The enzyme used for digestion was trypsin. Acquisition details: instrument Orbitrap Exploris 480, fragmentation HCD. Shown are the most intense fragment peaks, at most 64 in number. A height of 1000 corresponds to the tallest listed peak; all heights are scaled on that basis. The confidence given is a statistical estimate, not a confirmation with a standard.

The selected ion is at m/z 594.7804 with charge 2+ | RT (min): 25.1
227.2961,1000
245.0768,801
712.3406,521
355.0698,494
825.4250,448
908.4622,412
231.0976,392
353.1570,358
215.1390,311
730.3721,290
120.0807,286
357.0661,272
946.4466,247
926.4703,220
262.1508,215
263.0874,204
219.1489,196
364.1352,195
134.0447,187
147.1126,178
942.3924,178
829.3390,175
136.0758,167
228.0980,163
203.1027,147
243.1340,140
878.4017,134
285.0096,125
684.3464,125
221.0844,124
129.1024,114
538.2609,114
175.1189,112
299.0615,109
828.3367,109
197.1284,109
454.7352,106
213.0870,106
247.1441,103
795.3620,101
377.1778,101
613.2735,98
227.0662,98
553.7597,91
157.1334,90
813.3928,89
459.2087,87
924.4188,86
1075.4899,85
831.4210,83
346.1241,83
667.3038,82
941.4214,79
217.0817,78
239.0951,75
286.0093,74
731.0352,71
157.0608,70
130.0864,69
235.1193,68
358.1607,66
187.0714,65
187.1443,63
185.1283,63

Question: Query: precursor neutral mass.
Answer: In daltons, 1187.546, from (m/z − 1.00728) × 2.

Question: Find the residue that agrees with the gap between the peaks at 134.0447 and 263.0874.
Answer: Gap 129.0427: glutamate (E), residue mass 129.0426.

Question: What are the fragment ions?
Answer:
134.04	y1+
136.08	Imm-Y
245.08	y2-H2O+
263.09	y2+
346.12	y3-H2O+
353.16	b3+
364.14	y3+
454.74	b8-H2O++
459.21	y4-H2O+
613.27	b5+
684.35	a6+
712.34	b6+
825.43	b7+
908.46	b8-H2O+
926.47	b8+

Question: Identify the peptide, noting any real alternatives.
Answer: SQHPYVLTED 0.99